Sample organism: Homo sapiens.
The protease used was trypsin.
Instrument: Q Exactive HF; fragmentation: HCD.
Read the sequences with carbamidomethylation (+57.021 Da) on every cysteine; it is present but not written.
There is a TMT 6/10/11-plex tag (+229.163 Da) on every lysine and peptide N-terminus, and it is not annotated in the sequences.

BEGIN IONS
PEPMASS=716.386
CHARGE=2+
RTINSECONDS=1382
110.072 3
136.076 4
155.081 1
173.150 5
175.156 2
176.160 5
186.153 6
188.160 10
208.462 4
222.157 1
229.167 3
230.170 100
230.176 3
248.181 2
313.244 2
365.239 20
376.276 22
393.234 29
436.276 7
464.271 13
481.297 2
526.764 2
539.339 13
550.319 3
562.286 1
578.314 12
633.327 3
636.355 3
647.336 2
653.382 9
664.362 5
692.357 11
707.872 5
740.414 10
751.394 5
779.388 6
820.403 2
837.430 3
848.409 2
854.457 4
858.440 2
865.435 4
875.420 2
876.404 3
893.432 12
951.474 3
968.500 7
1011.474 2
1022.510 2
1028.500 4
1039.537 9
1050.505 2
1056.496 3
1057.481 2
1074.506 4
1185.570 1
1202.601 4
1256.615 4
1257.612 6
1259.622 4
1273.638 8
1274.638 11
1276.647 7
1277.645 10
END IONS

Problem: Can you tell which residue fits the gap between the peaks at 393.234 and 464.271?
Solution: Gap of 71.037 observed, consistent with residue mass 71.037 for alanine (A).

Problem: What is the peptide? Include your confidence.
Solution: {"YANNSNYK": "99%"}

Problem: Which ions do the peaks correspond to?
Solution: immonium Y 136.08, tag ion 230.17, a1 365.24, y1 376.28, b1 393.23, a2 436.28, b2 464.27, y2 539.34, a3 550.32, b3 578.31, y3-NH3 636.36, y3 653.38, a4 664.36, b4 692.36, p-NH3++ 707.87, y4 740.41, a5 751.39, b5 779.39, y5-NH3 837.43, y5 854.46, a6 865.44, b6-H2O 875.42, b6-NH3 876.40, b6 893.43, y6-NH3 951.47, y6 968.50, y7-NH3 1022.51, a7 1028.50, y7 1039.54, b7 1056.50

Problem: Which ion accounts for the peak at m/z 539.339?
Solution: The ion at m/z 539.339 is y2, corresponding to the last 2 residues (YK), charge 1+.

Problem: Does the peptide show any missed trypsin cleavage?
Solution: None were missed.